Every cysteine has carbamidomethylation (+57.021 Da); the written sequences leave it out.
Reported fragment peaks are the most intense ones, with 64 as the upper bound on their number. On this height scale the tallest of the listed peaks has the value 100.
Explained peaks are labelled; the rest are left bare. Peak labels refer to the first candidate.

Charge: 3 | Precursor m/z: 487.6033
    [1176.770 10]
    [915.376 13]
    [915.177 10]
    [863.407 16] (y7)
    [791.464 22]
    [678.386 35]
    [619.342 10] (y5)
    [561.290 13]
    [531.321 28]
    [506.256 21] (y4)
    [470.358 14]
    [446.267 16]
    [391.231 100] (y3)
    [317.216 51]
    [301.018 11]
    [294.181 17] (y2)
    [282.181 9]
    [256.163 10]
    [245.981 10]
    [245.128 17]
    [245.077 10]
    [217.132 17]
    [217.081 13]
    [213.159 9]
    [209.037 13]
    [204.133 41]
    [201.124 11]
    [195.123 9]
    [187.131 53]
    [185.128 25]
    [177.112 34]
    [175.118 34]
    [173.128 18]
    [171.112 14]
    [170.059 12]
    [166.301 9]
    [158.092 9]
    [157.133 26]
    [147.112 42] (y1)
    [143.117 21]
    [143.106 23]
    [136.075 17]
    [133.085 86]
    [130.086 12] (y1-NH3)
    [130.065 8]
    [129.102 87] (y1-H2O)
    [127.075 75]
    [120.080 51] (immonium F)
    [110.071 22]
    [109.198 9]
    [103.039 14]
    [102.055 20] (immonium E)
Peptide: VKVSIADELDPFK
How sure: almost certain, 99%
Intensity explained: 29%
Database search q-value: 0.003
Source protein: Uncharacterized protein (NITMOv2_1108, A0A0K2G9K5)
Residues: 44-56
Neutral mass: 1459.788 Da
Residues whose order the peaks leave open: V1-A6, D7-E8

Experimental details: Derived from Nitrospira moscoviensis. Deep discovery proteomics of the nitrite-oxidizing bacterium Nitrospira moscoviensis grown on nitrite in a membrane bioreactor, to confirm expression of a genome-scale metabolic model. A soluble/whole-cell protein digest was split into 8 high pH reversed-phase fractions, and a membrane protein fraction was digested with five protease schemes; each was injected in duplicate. Digested with trypsin. Instrument | Q Exactive.